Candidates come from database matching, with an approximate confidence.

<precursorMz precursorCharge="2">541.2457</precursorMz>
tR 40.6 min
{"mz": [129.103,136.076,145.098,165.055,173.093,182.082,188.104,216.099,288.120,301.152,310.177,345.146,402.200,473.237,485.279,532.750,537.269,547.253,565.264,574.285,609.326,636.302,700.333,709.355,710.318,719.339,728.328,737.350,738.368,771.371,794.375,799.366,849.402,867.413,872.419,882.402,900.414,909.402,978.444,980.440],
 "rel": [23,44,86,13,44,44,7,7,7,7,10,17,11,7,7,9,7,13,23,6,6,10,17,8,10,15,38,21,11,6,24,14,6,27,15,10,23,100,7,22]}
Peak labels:
ion	m/z
y1 +Y	182.08
y6	794.38
y7 +D	909.40
y8 +A	980.44
b2 +TA	173.09
b3 +D	288.12
b4 +G	345.15
b5 +K	473.24
b6 +T	574.29
b7 +Y	737.35
b8 +Y	900.41
b7-H2O	719.34
b8-H2O	882.40
a2	145.10
a7	709.36
a8	872.42
int(DGK)	301.15
int(DGKT)	402.20
Y immonium	136.08
Top candidate: TADGKTYYY (99%)
Mods: none; Chemical formula: C50H68N10O17; Calculated mass: 1080.4764 Da; Precursor error: +0.4 ppm; Share of listed intensity explained: 66%; Bond coverage: 8 of 8; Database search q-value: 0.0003; From protein: Transcription elongation regulator 1 (TCERG1, O14776); Protein positions: 440-448; Neutral mass: 1080.477 Da; Order taken from the database: none

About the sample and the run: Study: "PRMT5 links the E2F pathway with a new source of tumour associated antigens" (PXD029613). Taxon: Homo sapiens. Sample conditions: strain: HCT116; material: colon cancer cells. The experiment did not involve protease digestion of the sample. Recorded on Orbitrap Fusion Lumos.